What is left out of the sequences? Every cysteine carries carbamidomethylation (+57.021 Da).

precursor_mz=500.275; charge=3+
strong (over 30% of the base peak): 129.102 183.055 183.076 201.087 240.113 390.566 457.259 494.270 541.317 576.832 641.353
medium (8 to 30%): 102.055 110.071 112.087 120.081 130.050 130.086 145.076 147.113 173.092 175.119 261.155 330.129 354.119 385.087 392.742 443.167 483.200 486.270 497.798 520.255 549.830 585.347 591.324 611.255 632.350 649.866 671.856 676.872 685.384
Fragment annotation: 175.119 -> y1; 392.742 -> y7(2+); 549.830 -> y10(2+); 585.347 -> y11(2+); 390.566 -> y11(3+); 649.866 -> y12(2+); 685.384 -> y13(2+); 457.259 -> y13(3+); 130.050 -> b1; 201.087 -> b2; 330.129 -> b3; 497.798 -> y9-NH3(2+); 541.317 -> y10-NH3(2+); 576.832 -> y11-NH3(2+); 641.353 -> y12-NH3(2+); 676.872 -> y13-NH3(2+); 183.076 -> b2-H2O; 102.055 -> a1; 173.092 -> a2; 494.270 -> precursor-H2O(3+); 112.087 -> immonium R-NH3
Call: (+42.01)-SAEASARPLRVGSR (90%)
Molecular formula: C61H107N23O21 | Calculated mass: 1497.8012 Da | Matched intensity: 64% | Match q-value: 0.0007 | From protein: Dynactin subunit 1 (DCTN1, Q14203) | Location: 19-32 | Species: Homo sapiens | Order taken from the database: S5-R7, P8-S13

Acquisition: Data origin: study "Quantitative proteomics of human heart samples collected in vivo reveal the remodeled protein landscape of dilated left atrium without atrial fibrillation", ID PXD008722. Organism(s): Homo sapiens. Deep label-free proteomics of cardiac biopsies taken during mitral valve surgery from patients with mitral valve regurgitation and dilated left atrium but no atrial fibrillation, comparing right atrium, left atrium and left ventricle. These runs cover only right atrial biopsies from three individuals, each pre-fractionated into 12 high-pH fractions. Sample details: material: right atrium biopsy; clinical group: mitral valve regurgitation; fraction: 8. For digestion, trypsin was used. Recorded with HCD fragmentation (instrument: Q Exactive).